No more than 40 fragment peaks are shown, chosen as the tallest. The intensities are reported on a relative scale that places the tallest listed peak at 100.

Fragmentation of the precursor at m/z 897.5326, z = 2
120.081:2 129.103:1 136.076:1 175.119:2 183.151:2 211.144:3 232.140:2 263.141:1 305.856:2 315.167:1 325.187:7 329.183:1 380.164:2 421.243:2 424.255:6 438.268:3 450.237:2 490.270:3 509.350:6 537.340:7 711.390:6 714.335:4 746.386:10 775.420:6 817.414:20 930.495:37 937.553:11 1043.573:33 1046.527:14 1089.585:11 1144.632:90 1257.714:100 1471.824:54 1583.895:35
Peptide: LPINVLTLLANVATEGR (near certain)
Formula: C80H140N22O24
Calculated mass: 1793.0411 Da
Bonds covered: 10 of 16
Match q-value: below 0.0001
Order not fixed by the main ion series: L1-P2, I3-N4, N11-E15
Peak assignments: y1 (175.119) | a2 (183.151) | b2 (211.144) | y2 (232.140) | internal PIN (325.187) | b4-NH3 (421.243) | internal PINV (424.255) | b4 (438.268) | b5 (537.340) | y7 (746.386) | y8 (817.414) | y9 (930.495) | y10 (1043.573) | y11 (1144.632) | y12 (1257.714) | y15 (1583.895)

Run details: The study covers Homo sapiens and Toxoplasma gondii RH. The sample: strain: RH AP2XII-1 mAID / AP2XI-2 mAID; material: infected human foreskin fibroblast cells; genotype: AP2XII-1 and AP2XI-2 conditional double knockdown (auxin-inducible degron); treatment: indole-3-acetic acid (AP2 depletion); time: 48 h; medium: DMEM with 10% fetal bovine serum. Protein cleavage by trypsin. MS used: Q Exactive HF.